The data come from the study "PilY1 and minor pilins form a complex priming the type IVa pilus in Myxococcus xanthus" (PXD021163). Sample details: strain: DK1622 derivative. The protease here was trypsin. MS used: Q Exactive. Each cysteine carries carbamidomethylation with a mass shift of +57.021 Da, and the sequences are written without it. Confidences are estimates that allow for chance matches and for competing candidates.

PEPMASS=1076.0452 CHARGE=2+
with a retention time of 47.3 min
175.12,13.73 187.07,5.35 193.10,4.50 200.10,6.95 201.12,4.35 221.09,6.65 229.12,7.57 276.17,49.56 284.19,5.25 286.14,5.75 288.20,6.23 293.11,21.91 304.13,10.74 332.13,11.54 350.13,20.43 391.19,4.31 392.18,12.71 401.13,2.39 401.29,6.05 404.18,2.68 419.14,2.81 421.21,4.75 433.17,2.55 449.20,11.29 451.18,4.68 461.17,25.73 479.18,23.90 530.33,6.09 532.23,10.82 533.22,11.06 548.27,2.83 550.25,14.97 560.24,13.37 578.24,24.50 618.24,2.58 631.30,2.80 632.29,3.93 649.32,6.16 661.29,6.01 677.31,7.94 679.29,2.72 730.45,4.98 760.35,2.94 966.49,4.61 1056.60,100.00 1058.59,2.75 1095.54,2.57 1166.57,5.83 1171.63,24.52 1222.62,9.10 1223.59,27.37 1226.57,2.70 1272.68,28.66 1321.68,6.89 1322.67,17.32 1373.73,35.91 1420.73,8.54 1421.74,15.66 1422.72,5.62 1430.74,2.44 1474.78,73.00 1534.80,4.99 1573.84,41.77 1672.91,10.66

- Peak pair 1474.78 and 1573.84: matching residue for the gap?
  The gap equals 99.06 and corresponds to valine (V), which has a residue mass of 99.07.

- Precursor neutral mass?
  2150.076 Da, from (m/z − 1.00728) × 2.

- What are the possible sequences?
  EGYEVVTTTDPTQTVEILR [99%]

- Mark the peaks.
  175.12: y1; 187.07: b2; 193.10: int. GY-CO; 201.12: int. VT; 221.09: int. GY; 229.12: int. EV; 288.20: y2; 293.11: int. YE; 332.13: b3-H2O; 350.13: b3; 392.18: int. YEV; 401.29: y3; 449.20: int. GYEV; 451.18: a4; 461.17: b4-H2O; 479.18: b4; 530.33: y4; 550.25: a5; 560.24: b5-H2O; 578.24: b5; 649.32: a6; 677.31: b6; 730.45: y6; 760.35: b7-H2O; 1056.60: y9; 1171.63: y10; 1272.68: y11; 1373.73: y12; 1474.78: y13; 1573.84: y14; 1672.91: y15

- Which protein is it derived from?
  DNA-binding response regulator (MXAN_5592, Q1D0U2), residues 50 to 68.